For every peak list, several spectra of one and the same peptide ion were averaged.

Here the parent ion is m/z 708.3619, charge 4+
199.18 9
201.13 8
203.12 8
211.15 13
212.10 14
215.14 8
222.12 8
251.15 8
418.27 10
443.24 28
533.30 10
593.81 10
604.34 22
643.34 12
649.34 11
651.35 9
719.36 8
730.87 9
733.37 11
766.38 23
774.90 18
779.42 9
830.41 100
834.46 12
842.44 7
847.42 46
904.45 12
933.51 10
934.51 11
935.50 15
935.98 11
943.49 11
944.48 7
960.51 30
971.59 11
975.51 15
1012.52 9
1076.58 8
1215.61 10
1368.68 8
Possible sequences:
1. YKANENVELVHYAQ(+0.98)PLLNEADSLAK [0.90]
Modified residues: deamidation on Q14 | Molecular formula: C126H196N32O42 | Calculated monoisotopic mass: 2829.4185 Da | Explained intensity: 54% | Protein: Fe(2+) transporter FeoB (feoB, P33650) | Taxon: Escherichia coli
Fragment ions: 418.27 is y4, 533.30 is y5, 604.34 is y6, 733.37 is y7, 847.42 is y8, 960.51 is y9, 649.34 is b11²⁺, 730.87 is b12²⁺, 766.38 is b13²⁺, 935.98 is b16²⁺, 201.13 is y2-NH3, 830.41 is y8-NH3, 943.49 is y9-NH3, 933.51 is y17-NH3²⁺, 211.15 is internal PL

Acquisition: Sample source (organism): Escherichia coli. The experiment used HCD for fragmentation.